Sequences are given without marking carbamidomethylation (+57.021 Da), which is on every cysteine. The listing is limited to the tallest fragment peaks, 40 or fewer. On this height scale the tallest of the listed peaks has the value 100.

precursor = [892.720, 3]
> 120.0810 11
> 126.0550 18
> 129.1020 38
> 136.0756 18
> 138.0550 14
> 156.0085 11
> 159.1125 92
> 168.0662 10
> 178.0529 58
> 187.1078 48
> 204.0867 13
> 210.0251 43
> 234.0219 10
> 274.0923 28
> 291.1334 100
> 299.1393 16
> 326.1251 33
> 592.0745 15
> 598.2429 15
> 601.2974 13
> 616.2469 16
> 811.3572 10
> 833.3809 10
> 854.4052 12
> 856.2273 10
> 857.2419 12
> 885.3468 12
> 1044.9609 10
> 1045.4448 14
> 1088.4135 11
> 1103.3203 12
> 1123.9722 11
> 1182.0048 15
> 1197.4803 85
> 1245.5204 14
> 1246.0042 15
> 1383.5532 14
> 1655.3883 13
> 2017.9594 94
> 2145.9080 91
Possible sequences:
1) SVENTGPLEDHNWPQYFRDPCD [90%]
Elemental formula: C116H162N32O40S
Theoretical neutral mass: 2675.1347 Da
Cleavages seen: 6 of 21
Protein's organism: Homo sapiens
Measured neutral mass: 2675.138 Da
Order taken from the database: S1-V2, E3-N4, P7-N12, P14-D22
Assigned peaks: [(120.0810, "imm(F)"), (136.0756, "imm(Y)"), (159.1125, "a2"), (187.1078, "b2"), (1044.9609, "y16++"), (1123.9722, "y18++"), (1197.4803, "y9"), (1245.5204, "y20++"), (1383.5532, "y10"), (2145.9080, "y17")]

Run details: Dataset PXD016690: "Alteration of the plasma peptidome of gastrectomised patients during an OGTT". Species: Homo sapiens. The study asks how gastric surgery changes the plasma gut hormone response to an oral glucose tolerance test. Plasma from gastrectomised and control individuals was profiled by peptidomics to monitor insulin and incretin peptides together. Conditions of this sample: material: blood plasma; extract: acetonitrile precipitation and HLB solid-phase extraction (peptides). Enzyme field: none; sample not digested. The mass spectrometer used for acquisition was Q Exactive.